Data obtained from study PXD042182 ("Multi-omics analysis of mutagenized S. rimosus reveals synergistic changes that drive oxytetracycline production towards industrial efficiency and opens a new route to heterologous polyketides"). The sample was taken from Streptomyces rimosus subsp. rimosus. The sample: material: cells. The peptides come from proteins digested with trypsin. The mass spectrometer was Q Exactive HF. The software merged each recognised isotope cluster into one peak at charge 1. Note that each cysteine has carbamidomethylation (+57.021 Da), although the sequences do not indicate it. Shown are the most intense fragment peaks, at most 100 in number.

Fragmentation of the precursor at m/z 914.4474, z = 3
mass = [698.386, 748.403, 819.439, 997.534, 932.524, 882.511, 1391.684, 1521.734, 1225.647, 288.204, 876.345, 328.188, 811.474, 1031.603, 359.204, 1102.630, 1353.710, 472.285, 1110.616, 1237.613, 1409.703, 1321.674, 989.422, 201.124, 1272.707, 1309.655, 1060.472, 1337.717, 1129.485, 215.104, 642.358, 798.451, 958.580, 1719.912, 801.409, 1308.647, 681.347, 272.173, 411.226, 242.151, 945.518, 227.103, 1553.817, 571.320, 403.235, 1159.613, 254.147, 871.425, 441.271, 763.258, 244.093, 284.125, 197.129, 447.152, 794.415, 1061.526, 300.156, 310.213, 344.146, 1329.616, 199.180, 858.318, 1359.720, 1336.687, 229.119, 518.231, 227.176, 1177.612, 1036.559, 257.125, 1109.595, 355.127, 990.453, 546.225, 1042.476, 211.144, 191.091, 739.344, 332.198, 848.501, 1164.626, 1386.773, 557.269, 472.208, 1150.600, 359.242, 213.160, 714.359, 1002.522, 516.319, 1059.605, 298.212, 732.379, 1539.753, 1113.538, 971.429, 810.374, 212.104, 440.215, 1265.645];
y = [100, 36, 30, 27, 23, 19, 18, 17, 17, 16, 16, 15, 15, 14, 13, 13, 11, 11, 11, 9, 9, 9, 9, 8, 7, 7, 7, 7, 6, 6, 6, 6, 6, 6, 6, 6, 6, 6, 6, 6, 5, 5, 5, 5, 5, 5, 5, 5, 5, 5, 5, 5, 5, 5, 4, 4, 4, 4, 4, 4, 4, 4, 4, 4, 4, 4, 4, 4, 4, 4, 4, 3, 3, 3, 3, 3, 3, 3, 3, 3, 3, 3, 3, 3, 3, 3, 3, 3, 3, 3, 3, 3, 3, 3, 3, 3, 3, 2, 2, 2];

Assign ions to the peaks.
mz,ion
272.173,y2
298.212,int. LLA
300.156,int. LDA
344.146,int. DLD
359.204,y3
411.226,int. ALPE
472.208,int. QDLD
472.285,y4
698.386,y6
732.379,y13-H2O 2+
763.258,b7
811.474,y7
876.345,b8
882.511,y8
971.429,b9-H2O
989.422,b9
997.534,y9
1060.472,b10
1110.616,y10
1129.485,b11-H2O
1225.647,y11
1336.687,y12-NH3
1353.710,y12

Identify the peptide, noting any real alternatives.
1. N(+0.98)CGATEELLASLQQDLDALPEISPR	fairly high

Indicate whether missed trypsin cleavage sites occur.
No, none.